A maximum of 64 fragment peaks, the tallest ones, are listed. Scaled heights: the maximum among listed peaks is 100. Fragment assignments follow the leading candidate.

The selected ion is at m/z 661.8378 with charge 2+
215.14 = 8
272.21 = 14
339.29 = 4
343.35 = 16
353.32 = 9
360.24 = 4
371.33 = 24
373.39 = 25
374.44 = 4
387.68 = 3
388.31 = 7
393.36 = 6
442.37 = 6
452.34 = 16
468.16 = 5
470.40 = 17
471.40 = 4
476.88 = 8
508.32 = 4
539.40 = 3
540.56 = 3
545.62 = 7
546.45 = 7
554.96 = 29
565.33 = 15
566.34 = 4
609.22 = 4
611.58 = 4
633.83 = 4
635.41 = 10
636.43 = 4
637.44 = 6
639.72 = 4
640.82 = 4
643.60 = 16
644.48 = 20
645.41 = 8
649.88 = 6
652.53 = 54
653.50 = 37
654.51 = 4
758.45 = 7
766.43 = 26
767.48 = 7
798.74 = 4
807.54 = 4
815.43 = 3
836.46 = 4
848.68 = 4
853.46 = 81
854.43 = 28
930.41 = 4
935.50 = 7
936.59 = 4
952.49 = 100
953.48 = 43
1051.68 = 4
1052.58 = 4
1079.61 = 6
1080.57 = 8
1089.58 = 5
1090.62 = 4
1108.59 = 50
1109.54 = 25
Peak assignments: y3+ +FAR (393.36), y4+ +D (508.32), y5+ +G (565.33), y7+ +NS (766.43), y8+ +S (853.46), y9+ +V (952.49), y9++ (476.88), y10+ +V (1051.68), y11+ +G (1108.59), y11++ (554.96), b2+ +TI (215.14), b3+ +G (272.21), b4+ +V (371.33), b5+ +V (470.40), b8+ +SNS (758.45), b9+ +G (815.43), b10+ +D (930.41), y6-NH3+ (635.41), y8-NH3+ (836.46), y9-NH3+ (935.50), b4-H2O+ (353.32), b5-H2O+ (452.34), b6-H2O+ (539.40), a4+ (343.35), a5+ (442.37), b5+ M+1 (471.40), y5+ M+1 (566.34), y6-NH3+ M+1 (636.43), y7+ M+1 (767.48), y8+ M+1 (854.43), y9-NH3+ M+1 (936.59), y9+ M+1 (953.48), y11+ M+1 (1109.54)
Putative IDs:
* TIGVVSNSGDFAR, confident
Modified residues: none
Calculated monoisotopic mass: 1321.6626 Da
Precursor error: -1.2 ppm
Matched intensity: 68%
Bond coverage: 8 of 12
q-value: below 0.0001

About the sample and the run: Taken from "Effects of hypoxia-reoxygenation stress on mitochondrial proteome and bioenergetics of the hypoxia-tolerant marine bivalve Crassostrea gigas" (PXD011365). Taxon: Magallana gigas. Sample details: material: gill mitochondria; extract: phosphoprotein-enriched mitochondrial proteins. The protease used was trypsin. The method of fragmentation was CID. MS2 resolution: low (0.5 m/z tolerance).